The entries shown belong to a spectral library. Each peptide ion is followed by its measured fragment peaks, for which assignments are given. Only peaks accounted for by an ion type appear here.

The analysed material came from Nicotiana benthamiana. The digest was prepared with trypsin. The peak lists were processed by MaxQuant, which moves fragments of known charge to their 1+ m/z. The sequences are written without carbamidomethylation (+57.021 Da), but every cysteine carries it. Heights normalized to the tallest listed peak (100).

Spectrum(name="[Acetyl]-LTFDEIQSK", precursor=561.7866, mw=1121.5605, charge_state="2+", mz=[120.081,128.107,129.102,147.113,229.154,234.145,239.139,257.148,362.204,392.144,475.288,604.331,719.357,866.424,967.470], intensity=[48,100,24,13,23,9,18,18,12,7,9,13,32,73,33], ion=["imm(F)","a1","y1-H2O","y1","a2","y2","b2-H2O","b2","y3","FDE internal","y4","y5","y6","y7","y8"])
Conf.: good, 85%

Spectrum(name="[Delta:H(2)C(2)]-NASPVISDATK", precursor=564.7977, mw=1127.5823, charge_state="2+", mz=[113.071,129.102,130.086,141.066,147.113,169.133,184.108,185.092,197.128,201.123,212.103,271.140,282.108,299.135,310.212,319.198,512.270,521.257,634.340,733.409,812.453,830.461,917.492], intensity=[12,6,3,7,8,6,32,3,8,3,48,17,6,16,3,4,4,13,21,9,4,100,28], ion=["a1","y1-H2O","y1-NH3","b1","y1","PV-CO internal","a2","SP internal","PV internal","IS internal","b2","a3","b3-NH3","b3","PVI internal","y3","PVISD internal","y5","y6","y7","y8-H2O","y8","y9"])
Conf.: good, 85%